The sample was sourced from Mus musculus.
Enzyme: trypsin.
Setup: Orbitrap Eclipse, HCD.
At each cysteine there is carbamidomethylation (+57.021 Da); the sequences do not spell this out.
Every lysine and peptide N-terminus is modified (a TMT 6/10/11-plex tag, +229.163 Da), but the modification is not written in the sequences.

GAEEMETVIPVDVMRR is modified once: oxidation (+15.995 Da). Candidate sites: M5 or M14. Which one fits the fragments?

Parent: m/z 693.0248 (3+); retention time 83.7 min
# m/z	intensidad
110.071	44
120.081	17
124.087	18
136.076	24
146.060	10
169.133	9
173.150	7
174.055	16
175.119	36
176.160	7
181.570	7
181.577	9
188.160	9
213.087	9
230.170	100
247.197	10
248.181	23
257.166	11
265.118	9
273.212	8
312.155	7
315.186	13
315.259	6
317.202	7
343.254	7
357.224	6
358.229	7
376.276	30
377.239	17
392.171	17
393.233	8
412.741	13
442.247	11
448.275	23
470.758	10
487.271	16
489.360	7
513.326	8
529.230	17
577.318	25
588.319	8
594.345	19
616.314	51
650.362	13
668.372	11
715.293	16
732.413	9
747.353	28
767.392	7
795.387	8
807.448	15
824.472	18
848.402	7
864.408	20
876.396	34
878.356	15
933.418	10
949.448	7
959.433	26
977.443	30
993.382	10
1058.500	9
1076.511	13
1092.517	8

b5 at 747.353, b6 at 876.396 and b7 at 977.443 will fit M14 but will not fit M5. Site assignment: M14 (GAEEMETVIPVDVM[+15.9949]RR).

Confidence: very strong, 99%
Annotated peaks: whole tag = 230.170; b4 = 616.314; y1 = 175.119; b6 = 876.396; b7 = 977.443; b5 = 747.353; b7-H2O = 959.433; y4 = 577.318; y7-CH4SO = 824.472; b3 = 487.271; b8 = 1076.511; b8-H2O = 1058.500; y4-CH4SO = 513.326; a4 = 588.319; PVD internal = 312.155; a7 = 949.448; a6 = 848.402; b2 = 358.229